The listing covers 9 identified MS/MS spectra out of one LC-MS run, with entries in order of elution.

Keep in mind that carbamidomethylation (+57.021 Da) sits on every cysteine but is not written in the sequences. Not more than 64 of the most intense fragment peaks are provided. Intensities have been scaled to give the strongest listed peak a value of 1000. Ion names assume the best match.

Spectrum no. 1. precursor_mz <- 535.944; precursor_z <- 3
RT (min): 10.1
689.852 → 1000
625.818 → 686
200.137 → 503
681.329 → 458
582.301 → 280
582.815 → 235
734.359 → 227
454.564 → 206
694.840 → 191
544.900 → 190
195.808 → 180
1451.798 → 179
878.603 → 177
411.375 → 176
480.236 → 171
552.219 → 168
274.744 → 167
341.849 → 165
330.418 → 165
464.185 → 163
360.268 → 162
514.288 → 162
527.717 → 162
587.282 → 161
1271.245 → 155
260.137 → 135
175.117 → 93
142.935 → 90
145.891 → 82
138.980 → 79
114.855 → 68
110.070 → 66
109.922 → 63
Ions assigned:
m/z 175.12: y1 +R
m/z 582.30: y9 2+
m/z 625.82: y10 2+ +S
m/z 689.85: y11 2+ +Q
m/z 681.33: y11-NH3 2+
m/z 200.14: a2
m/z 110.07: imm(H)
Candidate sequences: {"NLQSHERTQTHVR": "high, 90%"}
Chemical formula: C65H108N26O22 | Cleavages seen: 4 of 12 | Measured neutral mass: 1604.810 Da

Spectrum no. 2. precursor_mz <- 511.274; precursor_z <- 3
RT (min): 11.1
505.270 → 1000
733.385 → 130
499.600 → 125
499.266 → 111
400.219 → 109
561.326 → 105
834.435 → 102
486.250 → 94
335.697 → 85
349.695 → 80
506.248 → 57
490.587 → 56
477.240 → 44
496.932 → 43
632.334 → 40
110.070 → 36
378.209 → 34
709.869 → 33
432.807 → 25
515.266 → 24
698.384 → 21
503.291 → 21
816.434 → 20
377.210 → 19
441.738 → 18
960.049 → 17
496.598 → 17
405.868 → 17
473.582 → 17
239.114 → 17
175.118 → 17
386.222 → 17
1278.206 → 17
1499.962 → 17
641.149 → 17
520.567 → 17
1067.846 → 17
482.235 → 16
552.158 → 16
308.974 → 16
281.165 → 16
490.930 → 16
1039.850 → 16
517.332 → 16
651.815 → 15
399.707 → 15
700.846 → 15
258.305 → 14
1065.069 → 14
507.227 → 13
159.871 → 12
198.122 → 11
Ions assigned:
m/z 175.12: y1 +R
m/z 503.29: y4 +QSL
m/z 632.33: y5 +E
m/z 733.39: y6 +T
m/z 834.44: y7 +T
m/z 486.25: y8 2+ +H
m/z 709.87: y12 2+
m/z 473.58: y12 3+
m/z 561.33: b5
m/z 281.17: b5 2+
m/z 698.38: b6 +H
m/z 349.70: b6 2+
m/z 400.22: b7 2+ +T
m/z 515.27: b9 2+ +TE
m/z 816.43: y7-H2O
m/z 477.24: y8-H2O 2+
m/z 441.74: b8-H2O 2+
m/z 505.27: precursor-H2O 3+
m/z 239.11: int HT
m/z 110.07: imm(H)
Candidate sequences: {"LPRGHHTTEQSLR": "very high, 99%"}
Chemical formula: C64H106N24O20 | Cleavages seen: 7 of 12 | Measured neutral mass: 1530.800 Da

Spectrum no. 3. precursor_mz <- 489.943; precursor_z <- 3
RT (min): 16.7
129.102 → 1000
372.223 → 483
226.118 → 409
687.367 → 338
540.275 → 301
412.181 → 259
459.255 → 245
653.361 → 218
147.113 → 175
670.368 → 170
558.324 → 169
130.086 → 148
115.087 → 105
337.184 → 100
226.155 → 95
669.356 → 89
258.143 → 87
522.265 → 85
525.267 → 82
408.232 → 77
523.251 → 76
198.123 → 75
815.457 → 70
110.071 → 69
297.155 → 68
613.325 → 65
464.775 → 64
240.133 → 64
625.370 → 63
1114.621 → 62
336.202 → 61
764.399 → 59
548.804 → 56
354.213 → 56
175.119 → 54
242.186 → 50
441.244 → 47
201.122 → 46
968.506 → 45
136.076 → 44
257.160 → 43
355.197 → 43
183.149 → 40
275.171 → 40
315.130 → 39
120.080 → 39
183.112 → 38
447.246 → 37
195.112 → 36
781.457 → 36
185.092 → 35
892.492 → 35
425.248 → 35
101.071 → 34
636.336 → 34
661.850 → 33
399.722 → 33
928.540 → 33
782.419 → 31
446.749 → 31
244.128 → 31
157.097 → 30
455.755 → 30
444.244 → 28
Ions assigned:
m/z 147.11: y1 +K
m/z 275.17: y2 +Q
m/z 372.22: y3 +P
m/z 459.26: y4 +S
m/z 558.32: y5 +V
m/z 687.37: y6 +E
m/z 815.46: y7 +K
m/z 408.23: y7 2+
m/z 928.54: y8 +L
m/z 464.78: y8 2+
m/z 1114.62: y10 +AD
m/z 670.37: y12 2+ +PQ
m/z 226.16: b2 +KP
m/z 354.21: b3 +Q
m/z 425.25: b4 +A
m/z 540.28: b5 +D
m/z 653.36: b6 +L
m/z 781.46: b7 +K
m/z 455.76: b8 2+ +E
m/z 548.80: b10 2+ +VS
m/z 129.10: y1-H2O
m/z 130.09: y1-NH3
m/z 257.16: y2-H2O
m/z 258.14: y2-NH3
m/z 355.20: y3-NH3
m/z 441.24: y4-H2O
m/z 669.36: y6-H2O
m/z 399.72: y7-NH3 2+
m/z 613.33: y11-NH3 2+
m/z 661.85: y12-NH3 2+
m/z 336.20: b3-H2O
m/z 337.18: b3-NH3
m/z 522.27: b5-H2O
m/z 523.25: b5-NH3
m/z 636.34: b6-NH3
m/z 892.49: b8-H2O
m/z 446.75: b8-H2O 2+
m/z 447.25: b8-NH3 2+
m/z 625.37: a6
m/z 157.10: int SP-CO
m/z 185.09: int SP
m/z 198.12: int PQ-CO
m/z 226.12: int PQ
m/z 242.19: int LK
m/z 297.16: int PQA
m/z 315.13: int QAD
m/z 412.18: int PQAD
m/z 444.24: int KEVS
m/z 525.27: int PQADL
m/z 101.07: imm(Q)
Candidate sequences: {"KPQADLKEVSPQK": "very high, 99%"}
Chemical formula: C64H110N18O21 | Cleavages seen: 12 of 12 | Measured neutral mass: 1466.807 Da

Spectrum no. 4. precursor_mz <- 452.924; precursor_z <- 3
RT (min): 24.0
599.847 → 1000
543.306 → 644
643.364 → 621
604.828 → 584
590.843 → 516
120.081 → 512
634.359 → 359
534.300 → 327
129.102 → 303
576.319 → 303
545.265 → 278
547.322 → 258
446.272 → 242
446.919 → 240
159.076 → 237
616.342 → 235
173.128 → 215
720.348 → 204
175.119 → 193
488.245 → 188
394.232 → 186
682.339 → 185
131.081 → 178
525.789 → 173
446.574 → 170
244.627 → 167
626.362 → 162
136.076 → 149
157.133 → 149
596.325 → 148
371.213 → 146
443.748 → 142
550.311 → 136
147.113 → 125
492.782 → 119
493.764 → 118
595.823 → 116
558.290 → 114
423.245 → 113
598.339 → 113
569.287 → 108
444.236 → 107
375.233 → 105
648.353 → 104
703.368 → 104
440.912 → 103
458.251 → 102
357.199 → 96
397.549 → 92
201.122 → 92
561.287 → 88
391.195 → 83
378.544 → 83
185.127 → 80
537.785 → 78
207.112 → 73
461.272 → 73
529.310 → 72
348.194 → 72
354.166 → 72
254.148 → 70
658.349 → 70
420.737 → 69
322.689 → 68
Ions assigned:
m/z 175.12: y1 +R
m/z 375.23: y3 +SL
m/z 446.27: y4 +A
m/z 547.32: y5 +T
m/z 322.69: y6 2+ +P
m/z 371.21: y7 2+ +P
m/z 492.78: y9 2+ +RS
m/z 543.31: y10 2+ +T
m/z 599.85: y11 2+ +L
m/z 643.36: y12 2+ +S
m/z 159.08: b2 +AS
m/z 529.31: b5 +LTR
m/z 616.34: b6 +S
m/z 357.20: b7 2+ +P
m/z 626.36: y6-H2O
m/z 534.30: y10-H2O 2+
m/z 590.84: y11-H2O 2+
m/z 634.36: y12-H2O 2+
m/z 254.15: b3-H2O
m/z 598.34: b6-H2O
m/z 348.19: b7-H2O 2+
m/z 131.08: a2
m/z 446.92: precursor-H2O 3+
m/z 173.13: int SL-CO
m/z 201.12: int SL
Candidate sequences: {"ASLTRSPPTASLR": "very high, 99%"}
Chemical formula: C57H101N19O19 | Cleavages seen: 11 of 12 | Measured neutral mass: 1355.750 Da

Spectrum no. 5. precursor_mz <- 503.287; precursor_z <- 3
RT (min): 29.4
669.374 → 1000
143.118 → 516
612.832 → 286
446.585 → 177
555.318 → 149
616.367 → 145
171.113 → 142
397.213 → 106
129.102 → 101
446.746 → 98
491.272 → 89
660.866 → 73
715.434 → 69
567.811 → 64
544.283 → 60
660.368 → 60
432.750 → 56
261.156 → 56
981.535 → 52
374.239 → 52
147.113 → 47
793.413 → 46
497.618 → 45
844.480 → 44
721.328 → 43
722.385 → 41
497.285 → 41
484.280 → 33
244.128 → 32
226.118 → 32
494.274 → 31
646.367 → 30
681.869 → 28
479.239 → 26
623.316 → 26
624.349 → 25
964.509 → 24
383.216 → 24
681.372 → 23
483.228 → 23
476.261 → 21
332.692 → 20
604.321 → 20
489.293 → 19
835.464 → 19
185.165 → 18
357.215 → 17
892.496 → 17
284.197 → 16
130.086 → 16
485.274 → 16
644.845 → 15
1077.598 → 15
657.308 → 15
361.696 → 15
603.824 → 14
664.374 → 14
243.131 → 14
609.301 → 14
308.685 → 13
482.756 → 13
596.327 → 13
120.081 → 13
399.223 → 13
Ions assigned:
m/z 147.11: y1 +K
m/z 261.16: y2 +N
m/z 374.24: y3 +I
m/z 616.37: y5 +IE
m/z 308.69: y5 2+
m/z 715.43: y6 +V
m/z 844.48: y7 +E
m/z 981.54: y8 +H
m/z 491.27: y8 2+
m/z 555.32: y9 2+ +K
m/z 612.83: y10 2+ +D
m/z 669.37: y11 2+ +I
m/z 446.59: y11 3+
m/z 484.28: y12 3+ +I
m/z 171.11: b2 +GI
m/z 284.20: b3 +I
m/z 399.22: b4 +D
m/z 664.37: b6 +KH
m/z 332.69: b6 2+
m/z 793.41: b7 +E
m/z 397.21: b7 2+
m/z 892.50: b8 +V
m/z 446.75: b8 2+
m/z 567.81: b10 2+ +IE
m/z 624.35: b11 2+ +I
m/z 681.37: b12 2+ +N
m/z 129.10: y1-H2O
m/z 130.09: y1-NH3
m/z 244.13: y2-NH3
m/z 357.22: y3-NH3
m/z 485.27: y4-H2O
m/z 964.51: y8-NH3
m/z 482.76: y8-NH3 2+
m/z 603.82: y10-H2O 2+
m/z 604.32: y10-NH3 2+
m/z 660.37: y11-H2O 2+
m/z 660.87: y11-NH3 2+
m/z 646.37: b6-H2O
m/z 143.12: a2
m/z 497.29: precursor-H2O 3+
m/z 494.27: int IDKH
m/z 497.62: precursor-H2O 3+ M+1
m/z 681.87: b12 2+ M+1
Candidate sequences: {"GIIDKHEVIEINK": "very high, 99%"}
Chemical formula: C67H114N18O21 | Cleavages seen: 11 of 12 | Measured neutral mass: 1506.839 Da

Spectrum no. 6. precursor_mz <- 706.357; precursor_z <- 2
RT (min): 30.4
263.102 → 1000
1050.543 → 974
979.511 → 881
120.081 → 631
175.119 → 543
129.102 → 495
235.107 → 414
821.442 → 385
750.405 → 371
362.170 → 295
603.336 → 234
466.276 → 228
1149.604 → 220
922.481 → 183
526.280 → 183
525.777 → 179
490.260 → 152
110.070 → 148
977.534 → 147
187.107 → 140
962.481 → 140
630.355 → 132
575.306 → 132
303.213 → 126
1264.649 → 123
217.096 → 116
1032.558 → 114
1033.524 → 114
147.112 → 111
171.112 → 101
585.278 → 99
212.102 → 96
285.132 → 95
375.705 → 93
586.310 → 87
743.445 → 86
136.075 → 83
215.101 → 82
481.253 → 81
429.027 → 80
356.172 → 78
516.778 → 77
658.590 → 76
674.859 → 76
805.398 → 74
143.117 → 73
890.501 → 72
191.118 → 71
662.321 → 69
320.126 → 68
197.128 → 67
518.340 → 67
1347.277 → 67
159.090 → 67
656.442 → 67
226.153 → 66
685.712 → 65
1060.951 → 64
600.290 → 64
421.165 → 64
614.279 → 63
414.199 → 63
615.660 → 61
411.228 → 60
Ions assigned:
m/z 175.12: y1 +R
m/z 303.21: y2 +K
m/z 466.28: y3 +Y
m/z 603.34: y4 +H
m/z 750.41: y5 +F
m/z 821.44: y6 +A
m/z 411.23: y6 2+
m/z 922.48: y7 +T
m/z 979.51: y8 +G
m/z 490.26: y8 2+
m/z 1050.54: y9 +A
m/z 525.78: y9 2+
m/z 1149.60: y10 +V
m/z 575.31: y10 2+
m/z 1264.65: y11 +D
m/z 263.10: b2 +FD
m/z 362.17: b3 +V
m/z 662.32: b7
m/z 586.31: y4-NH3
m/z 962.48: y8-NH3
m/z 481.25: y8-H2O 2+
m/z 1033.52: y9-NH3
m/z 516.78: y9-H2O 2+
m/z 235.11: a2
m/z 143.12: int VA-CO
m/z 171.11: int VA
m/z 187.11: int DV-CO
m/z 215.10: int DV
m/z 285.13: int FH
m/z 356.17: int AFH
m/z 110.07: imm(H)
m/z 120.08: imm(F)
m/z 136.08: imm(Y)
m/z 526.28: y9 2+ M+1
Candidate sequences: {"FDVAGTAFHYKR": "very high, 99%"}
Chemical formula: C66H94N18O17 | Cleavages seen: 11 of 11 | Measured neutral mass: 1410.699 Da

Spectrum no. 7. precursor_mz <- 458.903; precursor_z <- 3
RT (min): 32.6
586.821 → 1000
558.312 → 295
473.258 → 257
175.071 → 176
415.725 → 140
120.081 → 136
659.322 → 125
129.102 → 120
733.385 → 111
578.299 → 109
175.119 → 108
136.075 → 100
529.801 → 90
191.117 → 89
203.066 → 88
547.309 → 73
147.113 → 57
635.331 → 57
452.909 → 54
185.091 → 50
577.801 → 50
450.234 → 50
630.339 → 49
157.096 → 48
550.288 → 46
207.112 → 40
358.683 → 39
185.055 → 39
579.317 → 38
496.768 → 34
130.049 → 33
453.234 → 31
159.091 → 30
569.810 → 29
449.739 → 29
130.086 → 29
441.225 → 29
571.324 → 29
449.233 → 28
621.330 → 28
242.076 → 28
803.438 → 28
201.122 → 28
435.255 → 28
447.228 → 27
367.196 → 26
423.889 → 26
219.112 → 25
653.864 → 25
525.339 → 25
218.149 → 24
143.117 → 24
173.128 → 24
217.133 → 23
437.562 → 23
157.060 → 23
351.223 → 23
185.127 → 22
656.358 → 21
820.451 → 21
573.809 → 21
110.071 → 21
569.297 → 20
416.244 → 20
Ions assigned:
m/z 175.12: y1 +R
m/z 351.22: y6 2+
m/z 473.26: y8 2+ +DE
m/z 529.80: y9 2+ +L
m/z 558.31: y10 2+ +G
m/z 586.82: y11 2+ +G
m/z 630.34: y12 2+ +S
m/z 203.07: b2 +DS
m/z 571.32: y5-NH3
m/z 621.33: y12-H2O 2+
m/z 185.06: b2-H2O
m/z 242.08: b3-H2O
m/z 175.07: a2
m/z 173.13: int IS-CO
m/z 201.12: int IS
Candidate sequences: {"DSGGLDEISRVAR": "very high, 99%"}
Chemical formula: C55H95N19O22 | Cleavages seen: 7 of 12 | Measured neutral mass: 1373.687 Da

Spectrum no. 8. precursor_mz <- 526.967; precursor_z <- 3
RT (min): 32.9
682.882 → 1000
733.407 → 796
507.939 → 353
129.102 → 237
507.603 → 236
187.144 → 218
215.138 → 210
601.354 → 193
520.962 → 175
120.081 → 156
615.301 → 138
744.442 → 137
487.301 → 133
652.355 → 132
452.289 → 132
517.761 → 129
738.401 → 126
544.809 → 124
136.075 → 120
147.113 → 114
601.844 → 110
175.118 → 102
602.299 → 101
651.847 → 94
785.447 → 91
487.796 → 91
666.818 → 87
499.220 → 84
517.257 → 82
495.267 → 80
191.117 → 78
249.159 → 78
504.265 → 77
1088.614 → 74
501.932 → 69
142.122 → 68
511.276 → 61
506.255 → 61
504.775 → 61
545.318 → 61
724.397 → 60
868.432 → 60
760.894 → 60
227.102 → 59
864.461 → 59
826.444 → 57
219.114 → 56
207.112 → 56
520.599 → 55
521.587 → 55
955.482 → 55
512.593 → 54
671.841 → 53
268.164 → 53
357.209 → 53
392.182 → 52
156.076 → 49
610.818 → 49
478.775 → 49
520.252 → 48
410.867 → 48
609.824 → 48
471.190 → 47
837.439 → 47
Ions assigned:
m/z 147.11: y1 +K
m/z 744.44: y6
m/z 487.30: y8 2+ +TK
m/z 1088.61: y9 +D
m/z 544.81: y9 2+
m/z 601.35: y10 2+ +I
m/z 682.88: y11 2+ +Y
m/z 733.41: y12 2+ +T
m/z 215.14: b2 +LT
m/z 129.10: y1-H2O
m/z 724.40: y12-H2O 2+
m/z 187.14: a2
m/z 520.96: precursor-H2O 3+
m/z 392.18: int YID
m/z 136.08: imm(Y)
Candidate sequences: {"LTYIDTKYVVHVK": "very high, 99%"}
Chemical formula: C75H119N17O20 | Cleavages seen: 7 of 12 | Measured neutral mass: 1577.879 Da

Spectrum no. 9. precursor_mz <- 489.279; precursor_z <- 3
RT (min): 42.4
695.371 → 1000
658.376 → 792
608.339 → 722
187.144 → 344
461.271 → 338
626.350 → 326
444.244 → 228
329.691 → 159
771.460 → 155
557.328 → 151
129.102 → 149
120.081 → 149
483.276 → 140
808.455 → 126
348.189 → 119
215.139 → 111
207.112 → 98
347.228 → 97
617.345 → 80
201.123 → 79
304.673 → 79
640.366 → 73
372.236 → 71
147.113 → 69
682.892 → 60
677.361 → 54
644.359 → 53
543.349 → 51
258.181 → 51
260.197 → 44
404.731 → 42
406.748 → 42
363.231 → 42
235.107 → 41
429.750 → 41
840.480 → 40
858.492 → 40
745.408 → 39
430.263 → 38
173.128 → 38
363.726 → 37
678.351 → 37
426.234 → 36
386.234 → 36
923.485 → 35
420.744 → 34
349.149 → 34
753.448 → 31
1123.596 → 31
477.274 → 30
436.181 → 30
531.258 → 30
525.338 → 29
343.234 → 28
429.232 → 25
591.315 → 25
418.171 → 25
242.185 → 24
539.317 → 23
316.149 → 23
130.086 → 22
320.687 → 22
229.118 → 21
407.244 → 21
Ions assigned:
m/z 147.11: y1 +K
m/z 260.20: y2 +L
m/z 347.23: y3 +S
m/z 461.27: y4 +N
m/z 608.34: y5 +F
m/z 304.67: y5 2+
m/z 695.37: y6 +S
m/z 348.19: y6 2+
m/z 808.46: y7 +L
m/z 404.73: y7 2+
m/z 923.49: y8 +D
m/z 1123.60: y10 +SL
m/z 626.35: y11 2+ +K
m/z 682.89: y12 2+ +L
m/z 215.14: b2 +TL
m/z 343.23: b3 +K
m/z 430.26: b4 +S
m/z 543.35: b5 +L
m/z 658.38: b6 +D
m/z 329.69: b6 2+
m/z 771.46: b7 +L
m/z 386.23: b7 2+
m/z 858.49: b8 +S
m/z 429.75: b8 2+
m/z 129.10: y1-H2O
m/z 130.09: y1-NH3
m/z 242.19: y2-H2O
m/z 444.24: y4-NH3
m/z 591.32: y5-NH3
m/z 677.36: y6-H2O
m/z 678.35: y6-NH3
m/z 617.35: y11-H2O 2+
m/z 525.34: b5-H2O
m/z 640.37: b6-H2O
m/z 320.69: b6-H2O 2+
m/z 753.45: b7-H2O
m/z 840.48: b8-H2O
m/z 420.74: b8-H2O 2+
m/z 187.14: a2
m/z 483.28: precursor-H2O 3+
m/z 173.13: int SL-CO
m/z 201.12: int SL
m/z 207.11: int SF-CO
m/z 229.12: int LD
m/z 235.11: int SF
m/z 316.15: int SLD
m/z 349.15: int SFN
m/z 429.23: int SLDL
m/z 436.18: int SFNS
m/z 120.08: imm(F)
Candidate sequences: {"TLKSLDLSFNSLK": "very high, 99%"}
Chemical formula: C66H112N16O21 | Cleavages seen: 12 of 12 | Measured neutral mass: 1464.815 Da

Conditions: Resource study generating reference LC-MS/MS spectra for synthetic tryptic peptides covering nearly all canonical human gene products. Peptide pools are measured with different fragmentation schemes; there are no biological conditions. Conditions of this sample: run type: standard. Ion dissociation was performed by HCD. Sample: chemically synthesised peptides.